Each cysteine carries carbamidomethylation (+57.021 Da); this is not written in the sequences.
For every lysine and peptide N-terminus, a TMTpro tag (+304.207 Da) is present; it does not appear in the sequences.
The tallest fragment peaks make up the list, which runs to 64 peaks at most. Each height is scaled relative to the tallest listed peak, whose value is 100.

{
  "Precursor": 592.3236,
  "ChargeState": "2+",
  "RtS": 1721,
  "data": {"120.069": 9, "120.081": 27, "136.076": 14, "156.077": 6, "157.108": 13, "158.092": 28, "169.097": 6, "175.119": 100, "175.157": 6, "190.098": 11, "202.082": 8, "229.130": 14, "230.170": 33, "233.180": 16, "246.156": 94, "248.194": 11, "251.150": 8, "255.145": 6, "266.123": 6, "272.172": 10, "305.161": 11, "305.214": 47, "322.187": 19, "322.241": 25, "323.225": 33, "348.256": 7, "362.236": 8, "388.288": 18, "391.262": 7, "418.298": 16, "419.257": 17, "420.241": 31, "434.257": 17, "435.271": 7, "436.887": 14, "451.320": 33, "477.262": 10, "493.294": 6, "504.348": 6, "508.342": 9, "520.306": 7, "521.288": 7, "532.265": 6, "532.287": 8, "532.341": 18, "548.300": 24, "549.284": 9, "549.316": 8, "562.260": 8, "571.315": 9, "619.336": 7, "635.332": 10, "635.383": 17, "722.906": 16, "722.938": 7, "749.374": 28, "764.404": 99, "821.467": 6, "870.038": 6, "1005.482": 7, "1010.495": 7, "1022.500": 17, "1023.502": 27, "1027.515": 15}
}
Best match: DGASNIFR
Chance of being right: 99%
Mods: only the fixed ones | Chemical formula: C45[13C]7H83N13[15N]2O16 | Theoretical neutral mass: 1182.6318 Da | Error: +0.7 ppm | Share of listed intensity explained: 42% | Bonds covered: 7 of 7 | Neutral mass: 1182.633 Da | Order not fixed by the main ion series: none
Interpreted peaks:
175.12  y1
322.19  y2
435.27  y3
549.32  y4
764.40  y7
420.24  b1
477.26  b2
548.30  b3
635.33  b4
749.37  b5
157.11  y1-18
158.09  y1-17
305.16  y2-17
532.29  y4-17
520.31  a3
120.08  immonium F
305.21  tag ion

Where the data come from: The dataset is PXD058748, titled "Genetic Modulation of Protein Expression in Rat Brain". Organism: Rattus norvegicus. Sample conditions: material: whole brain. Enzymatic digestion was performed using trypsin. MS/MS on Orbitrap Fusion, fragmentation by HCD.